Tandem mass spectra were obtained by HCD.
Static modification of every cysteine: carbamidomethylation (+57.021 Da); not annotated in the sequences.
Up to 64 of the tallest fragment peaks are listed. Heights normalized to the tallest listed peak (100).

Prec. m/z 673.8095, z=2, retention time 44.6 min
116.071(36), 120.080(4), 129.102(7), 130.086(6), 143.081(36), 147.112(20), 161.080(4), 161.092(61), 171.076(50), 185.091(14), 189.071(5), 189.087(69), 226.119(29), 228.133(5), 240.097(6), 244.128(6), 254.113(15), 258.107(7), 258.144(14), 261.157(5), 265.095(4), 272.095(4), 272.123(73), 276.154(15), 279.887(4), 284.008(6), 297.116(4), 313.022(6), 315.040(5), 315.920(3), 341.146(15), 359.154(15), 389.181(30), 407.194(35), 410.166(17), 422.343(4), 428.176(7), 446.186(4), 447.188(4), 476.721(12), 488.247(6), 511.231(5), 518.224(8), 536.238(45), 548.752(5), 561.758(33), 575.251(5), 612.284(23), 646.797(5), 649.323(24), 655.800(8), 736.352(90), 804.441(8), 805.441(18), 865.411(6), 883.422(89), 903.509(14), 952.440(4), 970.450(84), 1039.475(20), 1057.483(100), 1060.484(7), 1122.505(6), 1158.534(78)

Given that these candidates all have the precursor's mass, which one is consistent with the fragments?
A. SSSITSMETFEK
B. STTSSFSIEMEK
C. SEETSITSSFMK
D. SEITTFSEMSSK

B.

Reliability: 99%
Peak assignments: y9 at 1057.483, y6 at 736.352, y7 at 883.422, y8 at 970.450, y10 at 1158.534, b3-H2O at 272.123, b2 at 189.087, a2 at 161.092, b2-H2O at 171.076, y4 at 536.238, y3 at 407.194, y3-H2O at 389.181, y5 at 649.323, y1 at 147.112, y9-H2O at 1039.475, y2 at 276.154, b4-H2O at 359.154, y2-H2O at 258.144, y8-H2O²⁺ at 476.721, y4-H2O at 518.224, y1-H2O at 129.102, y1-NH3 at 130.086, y7-H2O at 865.411, y8-H2O at 952.440, b5-H2O at 446.186, imm. F at 120.080